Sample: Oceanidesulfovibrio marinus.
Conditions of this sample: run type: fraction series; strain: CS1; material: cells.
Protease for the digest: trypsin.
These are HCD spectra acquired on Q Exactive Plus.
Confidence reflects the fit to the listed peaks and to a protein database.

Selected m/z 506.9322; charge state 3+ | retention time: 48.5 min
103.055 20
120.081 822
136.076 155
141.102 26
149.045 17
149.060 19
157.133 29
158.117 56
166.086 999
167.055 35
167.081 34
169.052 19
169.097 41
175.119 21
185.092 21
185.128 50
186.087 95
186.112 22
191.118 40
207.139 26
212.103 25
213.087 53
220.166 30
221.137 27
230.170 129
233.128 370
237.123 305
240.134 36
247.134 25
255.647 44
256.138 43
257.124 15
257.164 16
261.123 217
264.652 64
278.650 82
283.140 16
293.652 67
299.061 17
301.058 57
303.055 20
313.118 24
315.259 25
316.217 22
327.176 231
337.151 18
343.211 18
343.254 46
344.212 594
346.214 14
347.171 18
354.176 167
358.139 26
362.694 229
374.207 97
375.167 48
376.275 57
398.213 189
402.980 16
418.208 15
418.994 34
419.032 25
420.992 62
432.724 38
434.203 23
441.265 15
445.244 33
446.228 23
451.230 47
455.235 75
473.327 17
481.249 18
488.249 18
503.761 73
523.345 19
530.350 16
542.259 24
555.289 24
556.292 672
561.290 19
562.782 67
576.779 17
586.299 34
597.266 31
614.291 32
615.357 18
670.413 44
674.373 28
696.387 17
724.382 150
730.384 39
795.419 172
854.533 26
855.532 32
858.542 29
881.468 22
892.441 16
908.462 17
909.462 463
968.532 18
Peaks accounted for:
- y1 +F, 166.086
- y2 +A, 237.123
- b1 +(+229.16)-N, 344.212
- b2 +P, 441.265
- b3 +D, 556.292
- b5 +PA, 724.382
- b6 +A, 795.419
- b7 +N, 909.462
- b7-NH3, 892.441
- a1, 316.217
- a5, 696.387
- a7, 881.468
- internal PA-CO, 141.102
- internal LA-CO, 157.133
- internal PA, 169.097
- internal PD-CO, 185.092
- internal LA, 185.128
- internal AN, 186.087
- internal NP, 212.103
- internal PD, 213.087
- internal PY-CO, 233.128
- internal PAA, 240.134
- internal AAN, 257.124
- internal PY, 261.123
- internal ANP, 283.140
- internal PAAN, 354.176
- internal PYL, 374.207
- internal NPY, 375.167
- internal PYLA, 445.244
- internal PAANP, 451.230
- internal NPYL, 488.249
- internal PAANPY, 614.291
- imm F, 120.081
- imm Y, 136.076
- intact tag, 230.170
Peptide matches:
  (+229.16)-NPDPAANPYLAF	almost certain
Calculated monoisotopic mass: 1517.7717 Da
Share of listed intensity explained: 70%
Bonds covered: 8 of 11
Observed mass: 1517.775 Da
Specificity: one end was not made by the enzyme
Order taken from the database: P4-A5, P8-L10